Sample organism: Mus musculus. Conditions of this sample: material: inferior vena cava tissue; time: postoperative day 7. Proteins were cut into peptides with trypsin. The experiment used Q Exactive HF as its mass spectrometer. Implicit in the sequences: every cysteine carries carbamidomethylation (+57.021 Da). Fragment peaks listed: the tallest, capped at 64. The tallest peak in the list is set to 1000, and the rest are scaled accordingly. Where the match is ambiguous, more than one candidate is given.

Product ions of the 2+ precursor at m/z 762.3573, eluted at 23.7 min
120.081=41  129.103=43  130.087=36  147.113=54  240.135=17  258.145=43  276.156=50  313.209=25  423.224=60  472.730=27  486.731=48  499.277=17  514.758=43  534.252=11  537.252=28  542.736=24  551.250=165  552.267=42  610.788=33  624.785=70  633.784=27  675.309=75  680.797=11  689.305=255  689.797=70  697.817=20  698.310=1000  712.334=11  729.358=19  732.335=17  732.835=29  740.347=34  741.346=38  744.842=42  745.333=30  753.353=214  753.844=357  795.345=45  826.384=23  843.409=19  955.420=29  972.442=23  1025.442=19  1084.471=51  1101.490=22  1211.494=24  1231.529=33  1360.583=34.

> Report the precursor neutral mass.
The value is 1522.700 Da, the product of (m/z − 1.00728) and 2.

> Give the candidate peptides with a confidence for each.
RRGETENEEFEK [99%]

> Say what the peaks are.
p-NH3²⁺ (753.84), b11²⁺ (689.31), p-H2O²⁺ (753.35), b9²⁺ (551.25), y11-H2O²⁺ (675.31), b10²⁺ (624.79), y3 (423.22), y1 (147.11), b9-NH3 (1084.47), y2 (276.16), b8²⁺ (486.73), y6 (795.35), y1-H2O (129.10), y2-H2O (258.15), y4 (552.27), immonium F (120.08), y1-NH3 (130.09), b11-NH3 (1360.58), b10-NH3 (1231.53), b8-NH3 (955.42), b2 (313.21), b9-NH3²⁺ (542.74), y10 (1211.49), b7-NH3 (826.38), b8 (972.44), b9 (1101.49), b6 (729.36), b7 (843.41), y8 (1025.44), b4 (499.28), b11-NH3²⁺ (680.80), b6-NH3 (712.33), y4-H2O (534.25)

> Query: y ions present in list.
y1, y2, y3, y4, y6, y8 and y10.

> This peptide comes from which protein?
Caldesmon 1 (Cald1, E9QA15), residues 518 to 529.

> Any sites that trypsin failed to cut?
The count is 2, after R1 and R2.